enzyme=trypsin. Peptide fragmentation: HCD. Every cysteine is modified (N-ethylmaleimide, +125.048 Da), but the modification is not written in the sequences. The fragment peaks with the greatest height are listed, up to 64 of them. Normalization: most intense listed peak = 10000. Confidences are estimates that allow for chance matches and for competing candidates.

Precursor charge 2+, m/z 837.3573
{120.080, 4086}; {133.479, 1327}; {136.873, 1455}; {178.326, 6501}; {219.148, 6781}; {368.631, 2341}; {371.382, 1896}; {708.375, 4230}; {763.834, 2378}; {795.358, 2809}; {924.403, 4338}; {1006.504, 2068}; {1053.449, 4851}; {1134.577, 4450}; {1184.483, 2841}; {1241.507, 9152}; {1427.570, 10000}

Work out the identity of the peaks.
  795.358 y7
  924.403 y8 +E
  1053.449 y9 +E
  1184.483 y10 +M
  1241.507 y11 +G
  1427.570 y13 +GE
  763.834 y14++ +V
  219.148 a2
  120.080 Imm-F

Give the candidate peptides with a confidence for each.
FVGEGMEEGEFSEAR - 0.99

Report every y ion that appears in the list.
y7, y8, y9, y10, y11, y13 and y14.